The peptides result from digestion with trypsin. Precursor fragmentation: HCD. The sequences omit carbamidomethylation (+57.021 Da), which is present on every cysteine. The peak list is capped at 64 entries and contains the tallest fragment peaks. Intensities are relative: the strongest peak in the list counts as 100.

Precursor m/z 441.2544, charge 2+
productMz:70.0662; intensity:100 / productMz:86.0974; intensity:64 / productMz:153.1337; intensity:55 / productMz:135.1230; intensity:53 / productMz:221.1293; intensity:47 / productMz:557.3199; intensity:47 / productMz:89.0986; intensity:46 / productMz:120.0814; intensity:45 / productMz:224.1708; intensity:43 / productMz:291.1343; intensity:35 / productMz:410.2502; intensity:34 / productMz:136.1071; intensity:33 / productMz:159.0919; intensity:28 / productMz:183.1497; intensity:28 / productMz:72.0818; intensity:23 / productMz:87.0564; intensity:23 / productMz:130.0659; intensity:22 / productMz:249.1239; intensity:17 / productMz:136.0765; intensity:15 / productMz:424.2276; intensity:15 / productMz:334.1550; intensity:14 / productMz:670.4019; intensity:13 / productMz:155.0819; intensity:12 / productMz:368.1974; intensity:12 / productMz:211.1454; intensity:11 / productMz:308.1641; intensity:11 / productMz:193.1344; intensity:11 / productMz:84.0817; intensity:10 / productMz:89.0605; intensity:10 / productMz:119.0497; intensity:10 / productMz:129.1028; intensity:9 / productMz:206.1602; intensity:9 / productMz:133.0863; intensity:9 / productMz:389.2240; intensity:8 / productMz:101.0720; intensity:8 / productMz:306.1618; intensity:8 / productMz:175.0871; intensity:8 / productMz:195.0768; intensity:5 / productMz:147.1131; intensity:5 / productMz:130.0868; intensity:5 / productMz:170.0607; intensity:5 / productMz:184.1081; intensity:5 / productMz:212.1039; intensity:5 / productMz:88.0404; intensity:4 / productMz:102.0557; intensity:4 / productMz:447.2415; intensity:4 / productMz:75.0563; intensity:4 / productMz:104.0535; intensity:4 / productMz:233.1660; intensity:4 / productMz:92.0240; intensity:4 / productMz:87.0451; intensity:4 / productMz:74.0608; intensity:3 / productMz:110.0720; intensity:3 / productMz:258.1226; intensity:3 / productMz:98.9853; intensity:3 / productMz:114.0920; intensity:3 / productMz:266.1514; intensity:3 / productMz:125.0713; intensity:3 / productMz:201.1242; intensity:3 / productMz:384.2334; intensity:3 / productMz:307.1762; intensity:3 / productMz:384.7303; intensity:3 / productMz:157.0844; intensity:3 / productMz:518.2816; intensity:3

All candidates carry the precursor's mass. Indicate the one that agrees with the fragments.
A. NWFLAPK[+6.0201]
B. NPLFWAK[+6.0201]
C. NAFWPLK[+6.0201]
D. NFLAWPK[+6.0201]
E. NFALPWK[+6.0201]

Answer: B

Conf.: almost certain
Peak annotations: 70.0662 P immonium; 86.0974 L/I immonium; 87.0564 a1; 120.0814 F immonium; 135.1230 y1-H2O; 136.1071 y1-NH3; 153.1337 y1; 159.0919 W immonium; 183.1497 int. PL-CO; 184.1081 a2; 195.0768 b2-NH3; 206.1602 y2-H2O; 211.1454 int. PL; 212.1039 b2; 224.1708 y2; 258.1226 int. WA; 306.1618 int. FW-CO; 307.1762 b3-H2O; 308.1641 b3-NH3; 334.1550 int. FW; 384.2334 y6++; 410.2502 y3; 447.2415 int. LFW; 518.2816 int. LFWA; 557.3199 y4; 670.4019 y5